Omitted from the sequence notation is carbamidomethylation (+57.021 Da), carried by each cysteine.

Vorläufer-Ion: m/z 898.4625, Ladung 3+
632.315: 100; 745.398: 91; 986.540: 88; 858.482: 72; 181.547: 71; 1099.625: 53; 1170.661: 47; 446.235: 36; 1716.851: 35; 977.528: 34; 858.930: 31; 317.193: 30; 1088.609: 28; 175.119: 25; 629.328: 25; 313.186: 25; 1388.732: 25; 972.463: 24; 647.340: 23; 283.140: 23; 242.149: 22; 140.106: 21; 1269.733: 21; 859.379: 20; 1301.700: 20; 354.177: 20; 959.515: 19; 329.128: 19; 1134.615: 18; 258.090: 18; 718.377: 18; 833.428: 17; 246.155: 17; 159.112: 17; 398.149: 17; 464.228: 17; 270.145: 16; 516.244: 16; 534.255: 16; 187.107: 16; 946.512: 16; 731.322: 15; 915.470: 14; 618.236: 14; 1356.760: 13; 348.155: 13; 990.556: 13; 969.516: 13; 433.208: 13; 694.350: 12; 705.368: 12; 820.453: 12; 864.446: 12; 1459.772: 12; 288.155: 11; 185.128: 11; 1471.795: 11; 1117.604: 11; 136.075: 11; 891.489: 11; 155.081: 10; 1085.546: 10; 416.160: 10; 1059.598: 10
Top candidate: SVTYTLAQLPCASMALQILWEAAR [99%]
Monoisotopic mass: 2692.3717 Da | Precursor mass error: -2.2 ppm | Cleavages seen: 17 of 23 | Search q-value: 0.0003 | Protein match: Prostaglandin E synthase (PTGES, O14684) | Residues: 127-150 | Observed mass: 2692.366 Da
Ions assigned: 136.075 imm(Y); 159.112 a(2); 175.119 y(1); 185.128 internal LA; 187.107 b(2); 242.149 internal QL; 246.155 y(2); 258.090 internal PC; 270.145 b(3)-H2O; 288.155 b(3); 313.186 internal LAQ; 317.193 y(3); 329.128 internal PCA; 416.160 internal PCAS; 433.208 b(4)-H2O; 446.235 y(4); 534.255 b(5)-H2O; 618.236 internal PCASMA; 632.315 y(5); 647.340 b(6)-H2O; 718.377 b(7)-H2O; 745.398 y(6); 858.482 y(7); 858.930 y(15)++; 864.446 b(8); 915.470 y(16)++; 959.515 b(9)-H2O; 969.516 y(8)-NH3; 977.528 b(9); 986.540 y(8); 1099.625 y(9); 1170.661 y(10); 1301.700 y(11); 1388.732 y(12); 1459.772 y(13); 1716.851 y(15)

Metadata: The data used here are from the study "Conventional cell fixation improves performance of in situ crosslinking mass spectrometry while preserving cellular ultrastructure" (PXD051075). The study's record names Escherichia coli and Homo sapiens. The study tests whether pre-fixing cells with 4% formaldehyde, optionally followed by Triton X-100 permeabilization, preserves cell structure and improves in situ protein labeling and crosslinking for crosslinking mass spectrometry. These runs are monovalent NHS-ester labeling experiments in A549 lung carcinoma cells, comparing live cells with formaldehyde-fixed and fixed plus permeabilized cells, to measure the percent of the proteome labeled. Recorded for this sample: strain: A549; material: cells; treatment: no fixation; dose: 1 mM labeling reagent; time: 30 min labeling; medium: Ham's F-12K with 10% FBS. The protein sample was treated with trypsin for digestion. Spectra were recorded on Orbitrap Eclipse using HCD fragmentation.